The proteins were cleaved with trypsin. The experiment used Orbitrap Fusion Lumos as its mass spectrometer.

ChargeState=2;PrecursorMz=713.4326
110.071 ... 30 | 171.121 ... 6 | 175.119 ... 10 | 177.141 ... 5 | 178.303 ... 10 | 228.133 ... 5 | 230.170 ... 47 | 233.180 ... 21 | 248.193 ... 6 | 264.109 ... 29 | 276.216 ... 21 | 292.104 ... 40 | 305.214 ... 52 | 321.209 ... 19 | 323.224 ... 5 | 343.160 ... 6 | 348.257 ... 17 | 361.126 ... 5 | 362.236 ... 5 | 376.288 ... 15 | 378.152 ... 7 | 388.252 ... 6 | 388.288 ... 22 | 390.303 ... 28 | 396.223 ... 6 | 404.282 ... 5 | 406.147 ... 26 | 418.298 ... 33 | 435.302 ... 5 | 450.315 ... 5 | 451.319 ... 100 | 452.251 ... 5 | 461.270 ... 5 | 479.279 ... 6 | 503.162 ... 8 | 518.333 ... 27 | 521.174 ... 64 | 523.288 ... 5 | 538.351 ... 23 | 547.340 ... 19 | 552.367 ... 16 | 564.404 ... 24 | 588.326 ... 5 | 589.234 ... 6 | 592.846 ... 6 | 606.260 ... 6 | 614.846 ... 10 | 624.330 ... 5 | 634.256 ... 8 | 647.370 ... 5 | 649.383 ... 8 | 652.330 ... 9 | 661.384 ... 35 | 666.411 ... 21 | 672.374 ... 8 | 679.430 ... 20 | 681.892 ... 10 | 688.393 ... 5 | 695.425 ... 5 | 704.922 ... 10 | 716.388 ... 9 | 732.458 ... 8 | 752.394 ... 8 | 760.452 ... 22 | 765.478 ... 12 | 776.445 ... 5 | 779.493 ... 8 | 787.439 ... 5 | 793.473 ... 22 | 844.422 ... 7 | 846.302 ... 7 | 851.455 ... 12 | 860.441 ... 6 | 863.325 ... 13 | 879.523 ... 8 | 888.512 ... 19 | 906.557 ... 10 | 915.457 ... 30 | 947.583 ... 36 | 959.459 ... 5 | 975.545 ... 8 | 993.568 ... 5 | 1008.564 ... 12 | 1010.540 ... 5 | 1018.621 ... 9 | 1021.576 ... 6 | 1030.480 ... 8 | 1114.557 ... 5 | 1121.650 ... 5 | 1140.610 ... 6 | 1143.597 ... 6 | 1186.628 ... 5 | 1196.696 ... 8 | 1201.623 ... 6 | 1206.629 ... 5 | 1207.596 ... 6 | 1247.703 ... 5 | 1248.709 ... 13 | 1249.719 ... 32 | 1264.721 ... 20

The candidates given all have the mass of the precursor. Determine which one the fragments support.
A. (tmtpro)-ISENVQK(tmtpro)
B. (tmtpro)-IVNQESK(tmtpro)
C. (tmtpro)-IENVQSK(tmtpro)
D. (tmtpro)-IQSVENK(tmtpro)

Final answer: C, (tmtpro)-IENVQSK(tmtpro).

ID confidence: almost certain, 99%
Peak labels: 451.319 (y1), 305.214 (tag ion), 661.384 (b3), 418.298 (b1), 390.303 (a1), 538.351 (y2), 760.452 (b4), 666.411 (y3), 547.340 (b2), 888.512 (b5), 1008.564 (y6), 765.478 (y4), 704.922 (precursor-NH3^2), 732.458 (a4), 975.545 (b6), 879.523 (y5), 649.383 (y3-NH3), 343.160 (ENV internal)